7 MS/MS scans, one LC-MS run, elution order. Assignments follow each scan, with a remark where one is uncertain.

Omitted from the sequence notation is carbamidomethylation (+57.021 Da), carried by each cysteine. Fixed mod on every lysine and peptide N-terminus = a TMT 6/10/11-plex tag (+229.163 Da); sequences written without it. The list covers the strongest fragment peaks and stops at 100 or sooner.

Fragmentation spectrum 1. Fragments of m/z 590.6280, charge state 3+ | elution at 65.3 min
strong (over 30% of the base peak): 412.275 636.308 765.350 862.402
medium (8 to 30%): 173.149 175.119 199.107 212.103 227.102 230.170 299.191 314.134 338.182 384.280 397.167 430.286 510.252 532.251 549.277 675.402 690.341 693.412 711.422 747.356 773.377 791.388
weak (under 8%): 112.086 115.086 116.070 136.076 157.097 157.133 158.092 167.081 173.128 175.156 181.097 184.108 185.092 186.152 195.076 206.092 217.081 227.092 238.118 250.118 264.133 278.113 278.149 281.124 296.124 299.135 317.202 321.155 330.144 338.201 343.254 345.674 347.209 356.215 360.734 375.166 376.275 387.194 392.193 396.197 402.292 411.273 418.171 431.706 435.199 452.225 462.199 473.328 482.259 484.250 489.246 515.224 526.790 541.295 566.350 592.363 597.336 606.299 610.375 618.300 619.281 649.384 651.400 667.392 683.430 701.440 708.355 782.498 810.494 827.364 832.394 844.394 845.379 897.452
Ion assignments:
| m/z | ion |
|---|---|
| 112.086 | imm R-17 |
| 136.076 | imm Y |
| 157.097 | SP-28 internal |
| 158.092 | y1-17 |
| 167.081 | SP-18 internal |
| 175.119 | y1 |
| 181.097 | PT-18 internal |
| 184.108 | PN-28 internal |
| 185.092 | SP internal |
| 199.107 | PT internal |
| 212.103 | PN internal |
| 217.081 | ES internal |
| 227.102 | PE internal |
| 230.170 | whole tag |
| 250.118 | NY-28 internal |
| 278.113 | NY internal |
| 281.124 | SPN-18 internal |
| 296.124 | PES-18 internal |
| 299.135 | SPN internal |
| 314.134 | PES internal |
| 321.155 | y2-17 |
| 338.182 | y2 |
| 375.166 | PNY internal |
| 397.167 | b1 |
| 412.275 | b2-98 |
| 431.706 | y7(2+) |
| 435.199 | y3-17 |
| 452.225 | y3 |
| 462.199 | SPNY internal |
| 482.259 | a2 |
| 510.252 | b2 |
| 532.251 | y4-17 |
| 549.277 | y4 |
| 610.375 | b4-98 |
| 618.300 | y5-18 |
| 619.281 | y5-17 |
| 636.308 | y5 |
| 690.341 | b4-18 |
| 708.355 | b4 |
| 711.422 | b5-98 |
| 765.350 | y6 |
| 791.388 | b5-18 |
| 810.494 | b6-98 |
| 844.394 | y7-18 |
| 845.379 | y7-17 |
| 862.402 | y7 |
Rank 1: S[+79.9663]LPTTVPESPNYR
ID confidence: 95%
Alternatives: none in contention
Modified residues: phosphorylation on S1 | Molecular formula: C72[13C]4H122N18[15N]O27P | Explained intensity: 68% | Bonds covered: 10 of 12 | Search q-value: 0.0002

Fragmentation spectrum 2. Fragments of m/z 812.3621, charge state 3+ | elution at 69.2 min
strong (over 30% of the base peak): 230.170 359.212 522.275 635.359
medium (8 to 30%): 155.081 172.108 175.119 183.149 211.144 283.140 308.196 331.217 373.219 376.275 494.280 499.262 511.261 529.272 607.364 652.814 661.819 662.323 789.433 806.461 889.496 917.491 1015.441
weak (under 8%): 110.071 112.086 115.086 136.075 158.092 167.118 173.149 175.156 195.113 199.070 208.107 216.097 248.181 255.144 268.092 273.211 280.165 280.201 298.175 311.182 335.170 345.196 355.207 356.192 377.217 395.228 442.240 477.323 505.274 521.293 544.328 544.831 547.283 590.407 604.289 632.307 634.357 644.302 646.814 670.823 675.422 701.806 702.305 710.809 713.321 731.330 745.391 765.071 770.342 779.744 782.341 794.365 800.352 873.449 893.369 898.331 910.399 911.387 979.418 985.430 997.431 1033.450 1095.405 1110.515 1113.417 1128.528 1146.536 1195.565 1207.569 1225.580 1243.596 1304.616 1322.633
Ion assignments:
| m/z | ion |
|---|---|
| 112.086 | imm R-17 |
| 136.075 | imm Y |
| 155.081 | PG internal |
| 158.092 | y1-17 |
| 167.118 | PP-28 internal |
| 175.119 | y1 |
| 183.149 | IP-28 internal |
| 195.113 | PP internal |
| 211.144 | IP internal |
| 216.097 | SQ internal |
| 230.170 | whole tag |
| 280.165 | PLS-18 internal |
| 283.140 | PGQ internal |
| 298.175 | PLS internal |
| 308.196 | PPL internal |
| 331.217 | a1 |
| 355.207 | y3-18 |
| 356.192 | y3-17 |
| 359.212 | b1 |
| 373.219 | y3 |
| 395.228 | PPLS internal |
| 442.240 | y4-98 |
| 494.280 | a2 |
| 522.275 | b2 |
| 529.272 | y5-98 |
| 607.364 | a3 |
| 635.359 | b3 |
| 644.302 | y6-98 |
| 710.809 | y13-98(2+) |
| 731.330 | y7-98 |
| 789.433 | b5 |
| 889.496 | a6 |
| 898.331 | y8-98 |
| 917.491 | b6 |
| 1113.417 | y10-98 |
Rank 1: EYIPGQPPLSQS[+79.9663]SDSS[+79.9663]PTR
ID confidence: 80%
Alternatives: EYIPGQPPLS[+79.9663]QSSDSS[+79.9663]PTR, 10%
These differ only in where the modification sits.

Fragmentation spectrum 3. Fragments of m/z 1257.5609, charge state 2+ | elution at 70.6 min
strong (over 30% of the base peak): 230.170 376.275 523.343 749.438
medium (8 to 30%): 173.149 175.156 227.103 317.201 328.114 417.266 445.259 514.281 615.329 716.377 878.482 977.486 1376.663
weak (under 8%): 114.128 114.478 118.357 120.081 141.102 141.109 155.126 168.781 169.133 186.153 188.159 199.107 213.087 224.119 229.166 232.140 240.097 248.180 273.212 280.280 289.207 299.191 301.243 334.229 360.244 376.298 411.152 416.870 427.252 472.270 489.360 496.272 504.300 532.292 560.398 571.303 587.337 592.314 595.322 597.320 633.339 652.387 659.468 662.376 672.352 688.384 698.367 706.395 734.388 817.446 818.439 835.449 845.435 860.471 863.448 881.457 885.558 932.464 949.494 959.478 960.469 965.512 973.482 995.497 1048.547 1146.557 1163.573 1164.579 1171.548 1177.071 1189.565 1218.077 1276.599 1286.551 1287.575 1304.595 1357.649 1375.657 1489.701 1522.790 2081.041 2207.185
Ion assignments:
| m/z | ion |
|---|---|
| 120.081 | imm F |
| 199.107 | EP-28 internal |
| 213.087 | PD internal |
| 227.103 | EP internal |
| 230.170 | whole tag |
| 289.207 | a1 |
| 317.201 | b1 |
| 328.114 | PDD internal |
| 376.275 | y1 |
| 417.266 | a2 |
| 427.252 | b2-18 |
| 445.259 | b2 |
| 504.300 | a3 |
| 514.281 | b3-18 |
| 523.343 | y2 |
| 532.292 | b3 |
| 615.329 | b4-18 |
| 633.339 | b4 |
| 652.387 | y3 |
| 716.377 | b5-98 |
| 749.438 | y4 |
| 860.471 | y5-18 |
| 863.448 | b6-98 |
| 878.482 | y5 |
| 965.512 | y6 |
| 977.486 | b7-98 |
| 1048.547 | y7-64 |
| 1163.573 | y8-64 |
| 1164.579 | y8-64 isotope |
| 1189.565 | b9-98 |
| 1304.595 | b10-98 |
| 1375.657 | y10-64 |
| 1376.663 | y10-64 isotope |
| 1489.701 | y11-64 |
Rank 1: SQSTT[+79.9663]FNPDDM[+15.9949]SEPEFK
ID confidence: 65%
Alternatives: SQSTTFNPDDM[+15.9949]S[+79.9663]EPEFK, 30%
These differ only in where the modification sits.

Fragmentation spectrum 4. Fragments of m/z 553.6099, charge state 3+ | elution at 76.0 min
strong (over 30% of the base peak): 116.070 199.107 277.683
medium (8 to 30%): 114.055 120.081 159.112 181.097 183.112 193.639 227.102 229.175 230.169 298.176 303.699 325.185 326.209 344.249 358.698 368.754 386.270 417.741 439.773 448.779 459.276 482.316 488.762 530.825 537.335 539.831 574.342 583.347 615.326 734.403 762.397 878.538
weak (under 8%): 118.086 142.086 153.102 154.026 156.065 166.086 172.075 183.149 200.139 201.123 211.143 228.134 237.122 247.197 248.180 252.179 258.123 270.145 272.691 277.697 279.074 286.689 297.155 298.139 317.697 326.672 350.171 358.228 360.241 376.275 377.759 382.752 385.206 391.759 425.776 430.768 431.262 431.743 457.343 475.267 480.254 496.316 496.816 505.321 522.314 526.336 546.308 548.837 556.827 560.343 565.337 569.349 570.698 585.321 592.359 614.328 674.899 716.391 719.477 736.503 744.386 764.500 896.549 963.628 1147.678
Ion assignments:
| m/z | ion |
|---|---|
| 116.070 | y1 |
| 193.639 | b1(2+) |
| 199.107 | y2-98 |
| 230.169 | whole tag |
| 277.683 | b3-98(2+) |
| 279.074 | y2-18 |
| 298.176 | y3-98 |
| 325.185 | PLN internal |
| 326.209 | b4-98(2+) |
| 326.672 | b3(2+) |
| 382.752 | b5-98(2+) |
| 385.206 | y4-98 |
| 386.270 | b1 |
| 431.743 | b5(2+) |
| 439.773 | b6-98(2+) |
| 457.343 | a2 |
| 488.762 | b6(2+) |
| 496.316 | b7-98(2+) |
| 496.816 | b7-98(2+) isotope |
| 539.831 | b8-98(2+) |
| 583.347 | b9-98(2+) |
| 585.321 | y6-98 |
| 764.500 | b5-98 |
| 878.538 | b6-98 |
Rank 1: RVS[+79.9663]PLNLSSVT[+79.9663]P
ID confidence: 99%
Alternatives: none in contention
Modified residues: phosphorylation on S3 and phosphorylation on T11 | Molecular formula: C63[13C]4H118N17[15N]O26P2 | Explained intensity: 42% | Bonds covered: 5 of 11

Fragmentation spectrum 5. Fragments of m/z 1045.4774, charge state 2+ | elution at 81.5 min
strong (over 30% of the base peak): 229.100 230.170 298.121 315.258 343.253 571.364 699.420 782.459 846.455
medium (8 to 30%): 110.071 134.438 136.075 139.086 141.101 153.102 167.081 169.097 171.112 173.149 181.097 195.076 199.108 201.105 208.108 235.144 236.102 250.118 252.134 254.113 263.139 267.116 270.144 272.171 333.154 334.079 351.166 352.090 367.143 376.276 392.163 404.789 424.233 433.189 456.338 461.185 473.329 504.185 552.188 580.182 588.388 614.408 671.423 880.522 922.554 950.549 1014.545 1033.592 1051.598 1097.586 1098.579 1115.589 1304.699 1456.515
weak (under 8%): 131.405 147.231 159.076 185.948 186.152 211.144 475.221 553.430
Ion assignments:
| m/z | ion |
|---|---|
| 136.075 | imm Y |
| 230.170 | whole tag |
| 252.134 | PAT-18 internal |
| 270.144 | PAT internal |
| 315.258 | a1 |
| 334.079 | PSS[+79.9663]-18 internal |
| 343.253 | b1 |
| 352.090 | PSS[+79.9663] internal |
| 392.163 | PMY internal |
| 456.338 | b2 |
| 571.364 | b3 |
| 580.182 | PSS[+79.9663]PM internal |
| 671.423 | a4 |
| 699.420 | b4 |
| 782.459 | b5-64 |
| 846.455 | b5 |
| 950.549 | b7-64 |
| 1014.545 | b7 |
| 1051.598 | b8-64 |
| 1097.586 | b8-18 |
| 1115.589 | b8 |
Rank 1: ILDQM[+15.9949]PATPSS[+79.9663]PMYVD
ID confidence: 75%
Alternatives: ILDQM[+15.9949]PATPS[+79.9663]SPMYVD, 10%
These differ only in where the modification sits.

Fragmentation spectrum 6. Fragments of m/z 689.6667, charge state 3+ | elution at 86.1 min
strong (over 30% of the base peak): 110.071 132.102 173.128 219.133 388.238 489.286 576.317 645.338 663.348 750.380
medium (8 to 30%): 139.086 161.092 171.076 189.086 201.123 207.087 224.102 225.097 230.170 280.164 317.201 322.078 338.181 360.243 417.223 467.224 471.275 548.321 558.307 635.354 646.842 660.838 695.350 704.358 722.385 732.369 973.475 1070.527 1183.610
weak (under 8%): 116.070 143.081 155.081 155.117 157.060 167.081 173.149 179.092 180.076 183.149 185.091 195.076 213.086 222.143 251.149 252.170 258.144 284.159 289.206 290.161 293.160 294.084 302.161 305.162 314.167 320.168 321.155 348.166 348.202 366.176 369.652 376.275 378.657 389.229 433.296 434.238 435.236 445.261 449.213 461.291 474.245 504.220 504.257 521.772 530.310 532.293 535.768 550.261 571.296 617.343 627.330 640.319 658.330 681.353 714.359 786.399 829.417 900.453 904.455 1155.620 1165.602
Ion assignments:
| m/z | ion |
|---|---|
| 110.071 | imm H |
| 132.102 | y1 |
| 155.081 | PG internal |
| 161.092 | TS-28 internal |
| 167.081 | SP-18 internal |
| 171.076 | TS-18 internal |
| 185.091 | SP internal |
| 189.086 | TS internal |
| 201.123 | y2-18 |
| 207.087 | HS-18 internal |
| 219.133 | y2 |
| 225.097 | HS internal |
| 230.170 | whole tag |
| 251.149 | LH internal |
| 289.206 | a1 |
| 317.201 | b1 |
| 320.168 | LHS-18 internal |
| 322.078 | PGS[+79.9663] internal |
| 338.181 | LHS internal |
| 348.202 | PLH internal |
| 360.243 | a2 |
| 388.238 | b2 |
| 435.236 | PLHS internal |
| 461.291 | a3 |
| 467.224 | HSLE internal |
| 471.275 | b3-18 |
| 489.286 | b3 |
| 548.321 | a4 |
| 558.307 | b4-18 |
| 576.317 | b4 |
| 635.354 | a5 |
| 645.338 | b5-18 |
| 660.838 | b12-98(2+) |
| 663.348 | b5 |
| 704.358 | b13-98(2+) |
| 722.385 | a6 |
| 732.369 | b6-18 |
| 750.380 | b6 |
| 786.399 | y7 |
| 829.417 | b7-18 |
| 904.455 | b8 |
| 973.475 | b9-98 |
| 1070.527 | b10-98 |
| 1183.610 | b11-98 |
Rank 1: SATSSSPGS[+79.9663]PLHSLETSL
ID confidence: 99%
Alternatives: none in contention
Modified residues: phosphorylation on S9 | Molecular formula: C81[13C]4H141N21[15N]O35P | Explained intensity: 73% | Bonds covered: 10 of 17

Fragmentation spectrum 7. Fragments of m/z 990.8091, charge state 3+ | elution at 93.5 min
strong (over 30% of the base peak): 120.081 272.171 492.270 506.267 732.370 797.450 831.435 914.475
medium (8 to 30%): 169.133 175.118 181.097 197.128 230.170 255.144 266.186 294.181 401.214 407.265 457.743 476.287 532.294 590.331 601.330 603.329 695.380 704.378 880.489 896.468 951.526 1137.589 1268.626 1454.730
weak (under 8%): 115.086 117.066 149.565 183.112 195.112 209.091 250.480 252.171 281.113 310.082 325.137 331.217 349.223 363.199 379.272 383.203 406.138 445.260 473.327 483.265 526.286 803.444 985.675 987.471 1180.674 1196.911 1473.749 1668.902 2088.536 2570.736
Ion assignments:
| m/z | ion |
|---|---|
| 169.133 | PV-28 internal |
| 175.118 | y1 |
| 195.112 | PP internal |
| 197.128 | PV internal |
| 230.170 | whole tag |
| 255.144 | y2-17 |
| 272.171 | y2 |
| 294.181 | PPV internal |
| 331.217 | b1 |
| 383.203 | y3-18 |
| 401.214 | y3 |
| 407.265 | PPVL internal |
| 445.260 | b2 |
| 526.286 | PVSIE internal |
| 532.294 | b3 |
| 601.330 | y5 |
| 603.329 | b4 |
| 704.378 | a5 |
| 732.370 | b5 |
| 797.450 | y7 |
| 803.444 | a6 |
| 831.435 | b6 |
| 880.489 | y8-98 |
| 914.475 | b7-98 |
| 951.526 | y9-98 |
| 1137.589 | y11-98 |
| 1268.626 | y12-98 |
| 1454.730 | y14-98 |
Rank 1: TNSAEVT[+79.9663]PPVLSVMGEAT[+79.9663]PVSIEPR
ID confidence: 99%
Alternatives: none in contention
Modified residues: phosphorylation on T7 and phosphorylation on T18 | Molecular formula: C119[13C]4H207N30[15N]O47P2S | Explained intensity: 63% | Bonds covered: 11 of 24

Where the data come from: Species: Homo sapiens. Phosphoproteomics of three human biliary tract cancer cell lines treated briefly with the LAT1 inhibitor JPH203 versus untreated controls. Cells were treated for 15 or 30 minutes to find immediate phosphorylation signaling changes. Recorded for this sample: material: biliary tract cancer cells; strain: KKU-100; time: 15 min; extract: Fe(III)-IMAC phosphopeptide enrichment. Proteolysis: trypsin. MS used: Q Exactive.